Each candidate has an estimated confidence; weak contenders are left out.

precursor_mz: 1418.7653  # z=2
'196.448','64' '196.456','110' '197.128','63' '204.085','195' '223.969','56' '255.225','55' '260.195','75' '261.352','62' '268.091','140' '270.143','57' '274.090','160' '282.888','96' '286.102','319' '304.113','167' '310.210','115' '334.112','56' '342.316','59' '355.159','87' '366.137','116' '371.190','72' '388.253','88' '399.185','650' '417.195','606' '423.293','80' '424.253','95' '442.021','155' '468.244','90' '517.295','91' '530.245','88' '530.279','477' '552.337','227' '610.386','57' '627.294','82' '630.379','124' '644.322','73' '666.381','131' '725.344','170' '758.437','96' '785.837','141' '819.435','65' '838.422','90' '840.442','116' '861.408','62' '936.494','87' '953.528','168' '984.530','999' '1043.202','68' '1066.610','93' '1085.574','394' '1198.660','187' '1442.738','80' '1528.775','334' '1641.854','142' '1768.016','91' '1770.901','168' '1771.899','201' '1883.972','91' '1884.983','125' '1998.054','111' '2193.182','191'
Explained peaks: 197.128 = int PV; 260.195 = y2; 286.102 = b3-H2O; 304.113 = b3; 310.210 = int PVL; 355.159 = int PEQ; 371.190 = int EQL; 388.253 = y3; 399.185 = b4-H2O; 417.195 = b4; 423.293 = int PVLL; 424.253 = int LNPV; 468.244 = int PEQL; 517.295 = y4; 530.279 = b5; 552.337 = int PVLLE; 627.294 = b6-NH3; 630.379 = y5; 644.322 = b6; 725.344 = int PEQLEQ; 758.437 = y6; 840.442 = b8; 936.494 = b9-NH3; 953.528 = b9; 984.530 = y8; 1066.610 = b10; 1085.574 = y9; 1198.660 = y10; 1528.775 = y13; 1641.854 = y14; 1770.901 = y15; 1771.899 = y15 isotope; 1883.972 = y16; 1884.983 = y16 isotope; 2193.182 = y19
Rank 1: (+42.01)-SSSLLNPVLLEISNELTPEQLEQIK
Confidence in the match: very high
Other possibilities: none
Modified residues: acetylation on the N-terminus
Calculated monoisotopic mass: 2835.5117 Da
Precursor mass error: +1.5 ppm
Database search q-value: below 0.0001
Protein match: Fas (tnfrsf6)-associated via death domain (fadd, A0A671UHS6)
Precursor neutral mass: 2835.516 Da
Stretches of unproven order: S1-S3, P7-V8, S13-E15, P18-E19, I24-K25

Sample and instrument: Species of origin: Sparus aurata. Conditions of this sample: material: skin mucus; treatment: hypoxia. Proteolysis: trypsin. Spectra from Q Exactive.